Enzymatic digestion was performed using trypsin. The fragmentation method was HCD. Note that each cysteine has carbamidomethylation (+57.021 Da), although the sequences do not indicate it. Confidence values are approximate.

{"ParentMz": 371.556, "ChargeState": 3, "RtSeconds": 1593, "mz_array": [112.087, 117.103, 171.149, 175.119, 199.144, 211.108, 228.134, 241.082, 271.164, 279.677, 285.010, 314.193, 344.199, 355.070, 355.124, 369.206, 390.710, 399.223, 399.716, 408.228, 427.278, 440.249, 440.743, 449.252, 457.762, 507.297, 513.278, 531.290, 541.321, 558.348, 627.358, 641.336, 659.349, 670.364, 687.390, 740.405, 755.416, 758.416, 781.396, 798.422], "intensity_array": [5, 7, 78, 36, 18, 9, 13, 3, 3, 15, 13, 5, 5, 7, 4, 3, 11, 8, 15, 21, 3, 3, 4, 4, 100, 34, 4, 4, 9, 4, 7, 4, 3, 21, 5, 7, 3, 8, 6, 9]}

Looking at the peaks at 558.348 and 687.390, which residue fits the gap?
The peaks are 129.042 apart, matching glutamate (E) with residue mass 129.043.

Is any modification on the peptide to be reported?
No, there is none to report.

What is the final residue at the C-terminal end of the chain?
R, arginine.

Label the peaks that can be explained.
175.119: y(1); 558.348: y(4); 279.677: y(4)++; 687.390: y(5); 344.199: y(5)++; 408.228: y(6)++; 457.762: y(7)++; 507.297: y(8)++; 199.144: b(2); 314.193: y(2)-NH3; 427.278: y(3)-NH3; 541.321: y(4)-NH3; 271.164: y(4)-NH3++; 670.364: y(5)-NH3; 798.422: y(6)-NH3; 399.223: y(6)-H2O++; 399.716: y(6)-NH3++; 449.252: y(7)-NH3++; 171.149: a(2); 228.134: int VQ; 513.278: int ENLR; 112.087: immonium R-NH3

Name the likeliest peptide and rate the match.
VVVQENLRR (99%)

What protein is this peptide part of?
Purine nucleoside phosphorylase LACC1 (LACC1, Q8IV20), residues 223 to 231.

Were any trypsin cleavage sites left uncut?
Count: 1. Location: after R8.

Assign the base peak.
Ion y(7)++ is the peak at m/z 457.762: the last 7 residues (VQENLRR), charge 2+.

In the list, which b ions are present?
b2.